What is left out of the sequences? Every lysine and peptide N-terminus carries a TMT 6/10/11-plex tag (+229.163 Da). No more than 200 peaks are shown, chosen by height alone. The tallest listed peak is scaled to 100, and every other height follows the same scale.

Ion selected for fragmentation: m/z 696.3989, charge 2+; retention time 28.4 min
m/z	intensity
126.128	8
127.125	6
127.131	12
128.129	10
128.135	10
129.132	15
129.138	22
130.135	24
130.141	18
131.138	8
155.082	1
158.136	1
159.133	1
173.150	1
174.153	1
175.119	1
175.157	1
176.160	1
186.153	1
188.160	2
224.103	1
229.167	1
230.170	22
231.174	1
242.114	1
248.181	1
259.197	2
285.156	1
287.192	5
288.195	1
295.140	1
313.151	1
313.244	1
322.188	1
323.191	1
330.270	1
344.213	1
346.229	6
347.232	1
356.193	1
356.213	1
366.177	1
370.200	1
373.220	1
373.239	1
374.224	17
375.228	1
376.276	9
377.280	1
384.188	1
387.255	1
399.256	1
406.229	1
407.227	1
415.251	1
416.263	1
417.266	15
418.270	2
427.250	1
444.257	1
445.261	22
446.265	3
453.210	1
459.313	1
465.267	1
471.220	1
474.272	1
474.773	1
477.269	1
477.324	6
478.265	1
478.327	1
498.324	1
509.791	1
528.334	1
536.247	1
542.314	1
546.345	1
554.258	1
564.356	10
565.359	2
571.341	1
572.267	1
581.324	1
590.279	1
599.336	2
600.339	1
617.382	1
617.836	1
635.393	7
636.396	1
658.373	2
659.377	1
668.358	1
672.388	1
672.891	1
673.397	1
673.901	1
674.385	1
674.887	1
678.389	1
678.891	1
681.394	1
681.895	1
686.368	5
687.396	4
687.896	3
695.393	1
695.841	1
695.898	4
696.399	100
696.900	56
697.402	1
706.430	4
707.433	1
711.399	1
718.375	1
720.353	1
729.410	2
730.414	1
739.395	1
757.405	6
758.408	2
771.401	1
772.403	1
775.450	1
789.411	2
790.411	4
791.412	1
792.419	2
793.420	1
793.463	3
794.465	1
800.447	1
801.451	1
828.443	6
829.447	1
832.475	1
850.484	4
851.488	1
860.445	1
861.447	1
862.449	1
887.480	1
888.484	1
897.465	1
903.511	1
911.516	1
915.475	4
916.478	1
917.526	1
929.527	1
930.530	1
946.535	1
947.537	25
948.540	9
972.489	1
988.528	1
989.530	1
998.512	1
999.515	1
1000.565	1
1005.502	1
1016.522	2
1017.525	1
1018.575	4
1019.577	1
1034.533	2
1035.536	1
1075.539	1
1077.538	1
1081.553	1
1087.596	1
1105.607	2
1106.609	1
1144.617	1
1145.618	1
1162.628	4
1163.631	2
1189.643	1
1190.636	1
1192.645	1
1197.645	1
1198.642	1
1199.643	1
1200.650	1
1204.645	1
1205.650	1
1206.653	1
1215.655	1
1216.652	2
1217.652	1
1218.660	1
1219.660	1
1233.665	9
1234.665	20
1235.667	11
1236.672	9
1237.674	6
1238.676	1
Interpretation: GSAPGSAASTK
Posterior probability: 99%
Elemental formula: C53[13C]8H104N14[15N]2O20
Calculated monoisotopic mass: 1390.7822 Da
Precursor mass error: +0.8 ppm
Bond coverage: 10 of 10
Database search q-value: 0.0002
Measured neutral mass: 1390.783 Da
Residues whose order the peaks leave open: none
Peak identities: 126.128 reporter, 127.125 reporter, 127.131 reporter, 128.129 reporter, 128.135 reporter, 129.132 reporter, 129.138 reporter, 130.135 reporter, 130.141 reporter, 131.138 reporter, 155.082 internal-PG, 224.103 internal-PGS-H2O, 230.170 tag ion, 231.174 tag ion isotope, 242.114 internal-PGS, 259.197 a1, 287.192 b1, 288.195 b1 isotope, 313.151 internal-SAPG, 346.229 a2, 347.232 a2 isotope, 356.213 b2-H2O, 374.224 b2, 375.228 b2 isotope, 376.276 y1, 377.280 y1 isotope, 384.188 internal-PGSAA, 417.266 a3, 418.270 a3 isotope, 427.250 b3-H2O, 445.261 b3, 446.265 b3 isotope, 459.313 y2-H2O, 465.267 y8-H2O^2, 471.220 internal-PGSAAS, 474.272 y8^2, 474.773 y8^2 isotope, 477.324 y2, 478.327 y2 isotope, 509.791 y9^2, 542.314 b4, 546.345 y3-H2O, 564.356 y3, 565.359 y3 isotope, 571.341 a5, 581.324 b5-H2O, 599.336 b5, 600.339 b5 isotope, 617.382 y4-H2O, 635.393 y4, 636.396 y4 isotope, 658.373 a6, 659.377 a6 isotope, 668.358 b6-H2O, 686.368 b6, 687.396 precursor-H2O^2, 687.896 precursor-H2O^2 isotope, 696.399 precursor^2, 696.900 precursor^2 isotope, 697.402 precursor^2 2nd isotope, 706.430 y5, 707.433 y5 isotope, 729.410 a7, 730.414 a7 isotope, 739.395 b7-H2O, 757.405 b7, 758.408 b7 isotope, 775.450 y6-H2O, 793.463 y6, 794.465 y6 isotope, 800.447 a8, 801.451 a8 isotope, 828.443 b8, 829.447 b8 isotope, 832.475 y7-H2O, 850.484 y7, 851.488 y7 isotope, 887.480 a9, 888.484 a9 isotope, 897.465 b9-H2O, 915.475 b9, 916.478 b9 isotope, 929.527 y8-H2O, 930.530 y8-H2O isotope, 947.537 y8, 948.540 y8 isotope, 988.528 a10, 989.530 a10 isotope, 998.512 b10-H2O, 999.515 b10-H2O isotope, 1000.565 y9-H2O, 1016.522 b10, 1017.525 b10 isotope, 1018.575 y9, 1019.577 y9 isotope, 1087.596 y10-H2O, 1105.607 y10, 1106.609 y10 isotope

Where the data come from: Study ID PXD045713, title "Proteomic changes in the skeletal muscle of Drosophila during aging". The origin of the sample is Drosophila melanogaster. Protease: trypsin. Data were collected with HCD fragmentation on Orbitrap Fusion.